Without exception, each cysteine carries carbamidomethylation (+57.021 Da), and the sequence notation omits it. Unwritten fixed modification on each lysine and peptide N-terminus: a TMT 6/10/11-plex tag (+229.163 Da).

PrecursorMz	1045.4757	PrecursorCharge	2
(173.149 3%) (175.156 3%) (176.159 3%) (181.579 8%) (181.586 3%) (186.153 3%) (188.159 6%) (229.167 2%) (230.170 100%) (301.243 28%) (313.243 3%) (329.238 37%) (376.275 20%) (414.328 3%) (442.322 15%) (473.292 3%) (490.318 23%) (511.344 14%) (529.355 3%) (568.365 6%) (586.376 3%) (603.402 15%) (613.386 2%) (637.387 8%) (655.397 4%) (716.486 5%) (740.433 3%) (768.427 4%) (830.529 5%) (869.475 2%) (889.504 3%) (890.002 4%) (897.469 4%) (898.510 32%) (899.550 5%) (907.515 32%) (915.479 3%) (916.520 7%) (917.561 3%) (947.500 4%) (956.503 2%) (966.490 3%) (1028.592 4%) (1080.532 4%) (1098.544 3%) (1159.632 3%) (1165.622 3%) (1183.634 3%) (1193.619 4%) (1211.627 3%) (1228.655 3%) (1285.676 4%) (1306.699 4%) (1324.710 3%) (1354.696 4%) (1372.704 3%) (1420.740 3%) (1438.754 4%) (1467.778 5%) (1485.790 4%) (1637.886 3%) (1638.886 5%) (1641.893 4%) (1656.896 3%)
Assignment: VLS[Phospho]GS[Phospho]MES[Phospho]NLLNK [moderate, 80%]
Peaks accounted for: 230.170 whole tag, 329.238 b1, 301.243 a1, 490.318 y2, 376.275 y1, 603.402 y3, 442.322 b2, 511.344 b3-H3PO4, 568.365 b4-H3PO4, 716.486 y4, 830.529 y5, 899.550 y6-H3PO4, 1028.592 y7-H3PO4, 414.328 a2, 473.292 y2-NH3, 1159.632 y8-H3PO4, 586.376 y3-NH3

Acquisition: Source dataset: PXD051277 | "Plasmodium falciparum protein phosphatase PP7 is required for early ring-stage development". Species of origin: Plasmodium falciparum 3D7. Conditions of this sample: strain: 3D7 DiCre PP7-HA:loxP; material: schizonts (saponin-lysed parasite pellet); medium: RPMI 1640 with Albumax II in human erythrocytes; extract: SMOAC phosphopeptide enrichment, basic reversed-phase fractionation; tmt channels: vehicle (DMSO) vs rapamycin-induced PP7 disruption, 5 each; fraction: fraction 4. The enzyme used for digestion was trypsin. Mass spectrometer: Orbitrap Eclipse. Fragmentation method: HCD.